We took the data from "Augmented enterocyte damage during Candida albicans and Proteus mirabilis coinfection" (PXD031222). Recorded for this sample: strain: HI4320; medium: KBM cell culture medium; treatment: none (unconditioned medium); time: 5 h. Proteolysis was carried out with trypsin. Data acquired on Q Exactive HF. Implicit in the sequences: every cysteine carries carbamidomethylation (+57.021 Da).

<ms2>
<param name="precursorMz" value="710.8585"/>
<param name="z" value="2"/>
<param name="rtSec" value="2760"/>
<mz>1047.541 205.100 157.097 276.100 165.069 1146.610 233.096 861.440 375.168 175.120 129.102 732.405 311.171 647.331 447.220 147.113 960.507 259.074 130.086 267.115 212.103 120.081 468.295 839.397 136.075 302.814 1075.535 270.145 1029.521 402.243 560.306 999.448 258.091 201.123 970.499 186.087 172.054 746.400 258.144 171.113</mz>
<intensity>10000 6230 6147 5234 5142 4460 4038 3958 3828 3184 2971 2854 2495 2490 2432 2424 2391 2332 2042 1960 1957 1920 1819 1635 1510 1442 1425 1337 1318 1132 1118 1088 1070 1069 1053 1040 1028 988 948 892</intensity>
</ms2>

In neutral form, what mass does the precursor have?
Take the m/z, subtract 1.00728, multiply what remains by 2, and you get 1419.702 Da.

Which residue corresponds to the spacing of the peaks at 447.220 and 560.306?
The interval measures 113.086 and matches leucine or isoleucine (L/I), residue mass 113.084.

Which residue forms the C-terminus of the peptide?
Lysine, written K.

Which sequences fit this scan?
TMIGSNAVSINGEK
Match confidence: 99%
Alternatives: n/a

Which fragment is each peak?
y1-H2O (129.102), y1-NH3 (130.086), y1 (147.113), a2 (205.100), b2 (233.096), y2-H2O (258.144), y4 (447.220), y5 (560.306), y6 (647.331), y7 (746.400), y11 (1075.535)
Further peaks fit a co-eluting peptide: M[Oxidation]QVSVETTQGLGR/2 at m/z 711.36, with y1 (175.120), b2 (276.100), b3 (375.168), y4 (402.243), y7 (732.405), y8 (861.440), y9 (960.507), y10 (1047.541), y11 (1146.610)